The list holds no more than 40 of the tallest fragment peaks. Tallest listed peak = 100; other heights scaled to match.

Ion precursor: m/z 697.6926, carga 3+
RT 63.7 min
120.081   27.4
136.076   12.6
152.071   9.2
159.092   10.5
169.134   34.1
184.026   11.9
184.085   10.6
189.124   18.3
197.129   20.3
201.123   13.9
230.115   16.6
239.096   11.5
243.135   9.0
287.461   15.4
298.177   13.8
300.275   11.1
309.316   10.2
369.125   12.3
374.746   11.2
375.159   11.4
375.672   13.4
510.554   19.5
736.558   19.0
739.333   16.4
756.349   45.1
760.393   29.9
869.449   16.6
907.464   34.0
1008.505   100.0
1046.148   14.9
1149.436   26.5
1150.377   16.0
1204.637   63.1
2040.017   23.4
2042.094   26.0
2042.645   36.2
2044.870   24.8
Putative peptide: TQSNEITIPVTFESRAQLG (strong)
Chemical formula: C90H147N25O32
Calculated mass: 2090.0644 Da
Backbone bonds with an ion: 6 of 18
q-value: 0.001
Protein match: Heat shock protein beta-1 (HSPB1, P04792)
Protein positions: 174-192
Taxon: Homo sapiens
Order not fixed by the main ion series: T1-Q2, S3-I8, P9-V10, E13-Q17, L18-G19
Explained peaks: 120.081 imm(F), 169.134 internal PV-CO, 189.124 y2, 197.129 internal PV, 201.123 internal VT, 230.115 b2, 243.135 internal EI, 298.177 internal PVT, 756.349 b7-H2O, 760.393 y7, 869.449 b8-H2O, 907.464 y8, 1008.505 y9, 1204.637 y11

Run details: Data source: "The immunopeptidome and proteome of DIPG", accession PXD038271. The sample analysed here came from Homo sapiens. The sample: strain: SU-DIPG35; material: cultured cells; health: diffuse intrinsic pontine glioma; medium: tumor stem medium; extract: HLA-A2 peptide pull-down (BB7.2); method: Q Exactive Plus, nanoLC-MS/MS DDA. Proteolytic digestion was not part of the sample preparation.